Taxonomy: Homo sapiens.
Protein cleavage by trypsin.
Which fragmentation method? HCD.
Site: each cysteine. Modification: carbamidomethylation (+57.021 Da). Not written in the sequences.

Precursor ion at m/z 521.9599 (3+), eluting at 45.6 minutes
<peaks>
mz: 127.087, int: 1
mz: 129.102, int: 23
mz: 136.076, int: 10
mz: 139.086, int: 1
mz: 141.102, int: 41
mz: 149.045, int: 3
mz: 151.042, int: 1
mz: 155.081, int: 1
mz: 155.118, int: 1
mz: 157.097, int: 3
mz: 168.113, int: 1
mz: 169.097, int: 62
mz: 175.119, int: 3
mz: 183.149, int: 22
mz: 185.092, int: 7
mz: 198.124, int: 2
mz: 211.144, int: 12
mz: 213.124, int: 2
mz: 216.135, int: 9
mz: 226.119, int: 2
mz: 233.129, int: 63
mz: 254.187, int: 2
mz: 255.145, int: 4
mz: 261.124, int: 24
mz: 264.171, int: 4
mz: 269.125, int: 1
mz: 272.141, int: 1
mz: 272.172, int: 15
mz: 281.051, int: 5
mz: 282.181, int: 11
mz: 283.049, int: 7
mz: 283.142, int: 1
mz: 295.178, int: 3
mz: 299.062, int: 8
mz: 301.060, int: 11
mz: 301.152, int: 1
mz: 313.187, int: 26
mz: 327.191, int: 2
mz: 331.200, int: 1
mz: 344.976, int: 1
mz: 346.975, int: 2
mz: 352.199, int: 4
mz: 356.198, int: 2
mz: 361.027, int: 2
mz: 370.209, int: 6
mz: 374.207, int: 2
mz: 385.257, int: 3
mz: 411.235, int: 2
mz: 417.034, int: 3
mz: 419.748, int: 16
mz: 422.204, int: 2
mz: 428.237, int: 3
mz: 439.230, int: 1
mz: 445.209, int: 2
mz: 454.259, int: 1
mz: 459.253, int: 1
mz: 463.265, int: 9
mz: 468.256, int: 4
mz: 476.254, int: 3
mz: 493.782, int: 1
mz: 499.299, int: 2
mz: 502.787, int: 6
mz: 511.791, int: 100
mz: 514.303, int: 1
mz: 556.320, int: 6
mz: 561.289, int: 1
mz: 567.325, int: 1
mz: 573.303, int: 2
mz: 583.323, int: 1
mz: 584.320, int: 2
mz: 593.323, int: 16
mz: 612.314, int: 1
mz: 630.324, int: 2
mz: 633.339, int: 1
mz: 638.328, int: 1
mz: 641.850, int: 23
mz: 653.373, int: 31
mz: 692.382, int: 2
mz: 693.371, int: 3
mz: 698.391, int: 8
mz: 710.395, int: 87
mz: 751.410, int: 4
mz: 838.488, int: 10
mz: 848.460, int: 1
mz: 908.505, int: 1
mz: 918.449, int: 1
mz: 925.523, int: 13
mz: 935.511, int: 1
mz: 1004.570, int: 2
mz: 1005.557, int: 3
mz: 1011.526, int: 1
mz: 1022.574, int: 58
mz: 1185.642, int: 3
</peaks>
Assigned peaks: 127.087 (internal GP-CO) | 136.076 (Y immonium) | 141.102 (a(2)) | 155.081 (internal GP) | 157.097 (internal PS-CO) | 169.097 (b(2)) | 175.119 (y(1)) | 183.149 (internal PL-CO) | 185.092 (internal PS) | 198.124 (internal SK-H2O) | 211.144 (internal PL) | 216.135 (internal SK) | 233.129 (internal PY-CO) | 254.187 (a(3)) | 255.145 (y(2)-NH3) | 261.124 (internal PY) | 264.171 (b(3)-H2O) | 269.125 (internal PGN) | 272.172 (y(2)) | 282.181 (b(3)) | 295.178 (internal PSK-H2O) | 313.187 (internal PSK) | 327.191 (y(6) 2+) | 370.209 (internal PSKG) | 374.207 (internal LPY) | 385.257 (y(3)) | 411.235 (y(8)-NH3 2+) | 419.748 (y(8) 2+) | 428.237 (y(12) 3+) | 445.209 (internal PYPS) | 454.259 (y(9)-H2O 2+) | 463.265 (y(9) 2+) | 476.254 (internal YPSK) | 499.299 (y(4)) | 502.787 (y(10)-H2O 2+) | 511.791 (y(10) 2+) | 556.320 (y(5)) | 573.303 (internal PYPSK) | 584.320 (y(11)-H2O 2+) | 593.323 (y(11) 2+) | 630.324 (internal PYPSKG) | 633.339 (y(12)-NH3 2+) | 641.850 (y(12) 2+) | 653.373 (y(6)) | 693.371 (y(7)-NH3) | 698.391 (y(13) 2+) | 710.395 (y(7)) | 838.488 (y(8)) | 925.523 (y(9)) | 1004.570 (y(10)-H2O) | 1005.557 (y(10)-NH3) | 1022.574 (y(10)) | 1185.642 (y(11))
Suggested sequence: APLPYPSKGPGNIPR
Reliability: 99%
Other contenders: none in contention
PTMs: none
Molecular formula: C72H114N20O19
Precursor mass error: +0.6 ppm
Matched intensity: 87%
Source protein: Break repair meiotic recombinase recruitment factor 1 (BRME1, Q0VDD7)
Protein's organism: Homo sapiens
Neutral mass: 1562.858 Da